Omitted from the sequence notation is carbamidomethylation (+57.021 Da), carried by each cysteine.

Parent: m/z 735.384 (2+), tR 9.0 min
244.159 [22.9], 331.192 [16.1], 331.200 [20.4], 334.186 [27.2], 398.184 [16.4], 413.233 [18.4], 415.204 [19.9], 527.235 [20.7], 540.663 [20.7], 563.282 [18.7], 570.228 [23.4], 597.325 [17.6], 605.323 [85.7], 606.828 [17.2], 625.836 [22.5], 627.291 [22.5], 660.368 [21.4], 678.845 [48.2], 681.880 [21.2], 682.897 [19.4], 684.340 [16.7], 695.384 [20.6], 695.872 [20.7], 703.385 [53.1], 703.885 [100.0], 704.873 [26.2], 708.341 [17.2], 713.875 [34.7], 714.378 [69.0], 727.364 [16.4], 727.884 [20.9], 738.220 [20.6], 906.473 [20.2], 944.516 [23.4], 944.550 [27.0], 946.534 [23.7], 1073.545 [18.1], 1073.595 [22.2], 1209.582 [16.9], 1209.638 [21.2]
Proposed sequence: IM(+15.99)HQTVK(+43.01)ELSPK
P(correct): 60%
Other candidates: IM(+15.99)HQTVKELSPK(+43.01) (25%); something else (15%)
Same sequence; the site is what is uncertain.
Matched peaks, assuming the first:
244.159 [22.9] "none", 331.192 [16.1] "none", 331.200 [20.4] "y3", 334.186 [27.2] "b3-CH4SO", 398.184 [16.4] "b3", 413.233 [18.4] "none", 415.204 [19.9] "none", 527.235 [20.7] "none", 540.663 [20.7] "none", 563.282 [18.7] "none", 570.228 [23.4] "none", 597.325 [17.6] "none", 605.323 [85.7] "y10++", 606.828 [17.2] "none", 625.836 [22.5] "none", 627.291 [22.5] "b5", 660.368 [21.4] "none", 678.845 [48.2] "y11++", 681.880 [21.2] "none", 682.897 [19.4] "none", 684.340 [16.7] "none", 695.384 [20.6] "none", 695.872 [20.7] "none", 703.385 [53.1] "none", 703.885 [100.0] "none", 704.873 [26.2] "none", 708.341 [17.2] "b6-H2O", 713.875 [34.7] "none", 714.378 [69.0] "none", 727.364 [16.4] "none", 727.884 [20.9] "none", 738.220 [20.6] "none", 906.473 [20.2] "none", 944.516 [23.4] "none", 944.550 [27.0] "y8", 946.534 [23.7] "none", 1073.545 [18.1] "none", 1073.595 [22.2] "none", 1209.582 [16.9] "b10-NH3", 1209.638 [21.2] "y10"

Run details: The sample: organism: Macaca fascicularis; material: sperm. Digestion enzyme: trypsin. Note that the instrument was timsTOF Pro.